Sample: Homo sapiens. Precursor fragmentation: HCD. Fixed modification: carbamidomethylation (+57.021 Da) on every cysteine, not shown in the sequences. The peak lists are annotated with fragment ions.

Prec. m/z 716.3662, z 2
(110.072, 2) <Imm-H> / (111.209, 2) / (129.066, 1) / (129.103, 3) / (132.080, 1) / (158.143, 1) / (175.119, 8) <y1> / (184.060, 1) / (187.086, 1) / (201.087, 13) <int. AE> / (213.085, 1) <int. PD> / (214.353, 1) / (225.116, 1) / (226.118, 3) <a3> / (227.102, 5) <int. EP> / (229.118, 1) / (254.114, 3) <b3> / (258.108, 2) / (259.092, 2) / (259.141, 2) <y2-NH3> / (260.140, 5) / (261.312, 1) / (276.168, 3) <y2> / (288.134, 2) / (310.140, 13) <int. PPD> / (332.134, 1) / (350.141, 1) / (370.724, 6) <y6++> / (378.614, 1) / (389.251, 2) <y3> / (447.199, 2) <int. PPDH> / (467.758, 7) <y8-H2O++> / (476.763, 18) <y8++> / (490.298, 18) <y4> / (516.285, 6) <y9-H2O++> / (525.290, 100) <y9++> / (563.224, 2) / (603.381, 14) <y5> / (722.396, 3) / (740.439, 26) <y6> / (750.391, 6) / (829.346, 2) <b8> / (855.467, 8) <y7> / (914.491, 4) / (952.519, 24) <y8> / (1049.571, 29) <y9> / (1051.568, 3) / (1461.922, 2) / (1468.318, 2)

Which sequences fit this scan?
[Gln->pyro-Glu]-QAAEPPDHLTITR (99%)

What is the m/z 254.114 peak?
That peak, m/z 254.114, is b3: the first 3 residues (QAA), charge 1+.

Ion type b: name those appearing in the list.
b3 and b8.

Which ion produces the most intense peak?
The signal at m/z 525.290 is annotated y9++: the last 9 residues (PPDHLTITR), charge 2+.